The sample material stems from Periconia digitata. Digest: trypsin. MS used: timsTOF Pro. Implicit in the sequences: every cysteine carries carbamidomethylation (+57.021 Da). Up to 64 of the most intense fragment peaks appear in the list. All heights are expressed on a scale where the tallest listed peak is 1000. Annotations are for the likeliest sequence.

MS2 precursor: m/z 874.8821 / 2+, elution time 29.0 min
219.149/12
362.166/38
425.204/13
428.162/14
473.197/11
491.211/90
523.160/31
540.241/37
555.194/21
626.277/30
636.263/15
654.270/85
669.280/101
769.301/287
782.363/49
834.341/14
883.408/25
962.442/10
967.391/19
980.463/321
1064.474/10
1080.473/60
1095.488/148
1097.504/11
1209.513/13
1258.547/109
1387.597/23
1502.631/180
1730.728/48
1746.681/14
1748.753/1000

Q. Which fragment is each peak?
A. 425.204 y3 +SYR, 540.241 y4 +D, 669.280 y5 +E, 782.363 y6 +I, 883.408 y7 +T, 980.463 y8 +P, 1095.488 y9 +D, 1258.547 y10 +Y, 1387.597 y11 +E, 1502.631 y12 +D, 362.166 b3 +FVD, 491.211 b4 +E, 654.270 b5 +Y, 769.301 b6 +D, 967.391 b8 +PT, 1080.473 b9 +I, 1209.513 b10 +E, 962.442 y8-18, 473.197 b4-18, 636.263 b5-18, 219.149 a2, 626.277 a5, 1748.753 prec, 523.160 internal-DEYD

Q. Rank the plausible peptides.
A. {"FVDEYDPTIEDSYR": "almost certain, 99%"}

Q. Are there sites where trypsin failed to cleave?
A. It has none.

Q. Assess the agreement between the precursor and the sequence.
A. Computed m/z 874.8861, giving -4.6 ppm error.

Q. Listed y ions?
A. y3, y4, y5, y6, y7, y8, y9, y10, y11 and y12.

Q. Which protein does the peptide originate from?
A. Ras-domain-containing protein (PDIGIT_LOCUS15299, A0A9W4XX78), residues 33 to 46.